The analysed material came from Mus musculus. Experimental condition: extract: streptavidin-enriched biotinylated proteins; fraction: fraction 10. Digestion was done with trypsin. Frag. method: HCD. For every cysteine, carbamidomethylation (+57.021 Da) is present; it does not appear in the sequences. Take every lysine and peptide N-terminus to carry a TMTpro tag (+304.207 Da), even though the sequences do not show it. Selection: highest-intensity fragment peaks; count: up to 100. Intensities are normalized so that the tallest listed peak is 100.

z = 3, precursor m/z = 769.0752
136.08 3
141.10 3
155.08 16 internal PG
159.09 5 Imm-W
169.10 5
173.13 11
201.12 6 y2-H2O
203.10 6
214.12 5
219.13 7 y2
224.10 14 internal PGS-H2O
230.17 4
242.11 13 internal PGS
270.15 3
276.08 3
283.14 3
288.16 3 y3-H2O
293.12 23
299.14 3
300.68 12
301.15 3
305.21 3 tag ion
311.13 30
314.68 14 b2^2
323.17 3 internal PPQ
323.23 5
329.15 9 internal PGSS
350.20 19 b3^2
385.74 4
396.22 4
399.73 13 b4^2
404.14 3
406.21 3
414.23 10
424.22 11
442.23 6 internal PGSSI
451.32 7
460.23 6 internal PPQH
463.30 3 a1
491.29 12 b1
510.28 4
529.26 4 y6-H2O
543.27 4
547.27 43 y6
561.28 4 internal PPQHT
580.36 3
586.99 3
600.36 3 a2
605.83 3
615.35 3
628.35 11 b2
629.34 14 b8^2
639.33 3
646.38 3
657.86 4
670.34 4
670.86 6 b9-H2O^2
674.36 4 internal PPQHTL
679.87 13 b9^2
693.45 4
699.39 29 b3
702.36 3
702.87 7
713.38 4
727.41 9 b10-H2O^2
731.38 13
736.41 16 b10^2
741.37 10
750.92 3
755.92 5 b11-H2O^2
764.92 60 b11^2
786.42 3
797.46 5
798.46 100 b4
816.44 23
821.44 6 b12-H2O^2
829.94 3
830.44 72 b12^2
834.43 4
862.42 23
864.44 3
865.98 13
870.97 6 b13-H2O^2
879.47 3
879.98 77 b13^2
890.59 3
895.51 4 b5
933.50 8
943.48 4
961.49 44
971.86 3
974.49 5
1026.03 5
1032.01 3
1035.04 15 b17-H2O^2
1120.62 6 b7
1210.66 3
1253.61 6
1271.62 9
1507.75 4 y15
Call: WHAVPPQHTLGMVPGSSIS 0.99
Modifications: only the fixed ones
Elemental formula: C98[13C]7H162N26[15N]2O28S
Share of listed intensity explained: 62%
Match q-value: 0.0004
Protein: Chondroitin sulfate proteoglycan 5 (Cspg5, Q71M36)
Organism: Mus musculus
Observed mass: 2304.204 Da
Specificity: one end was not made by the enzyme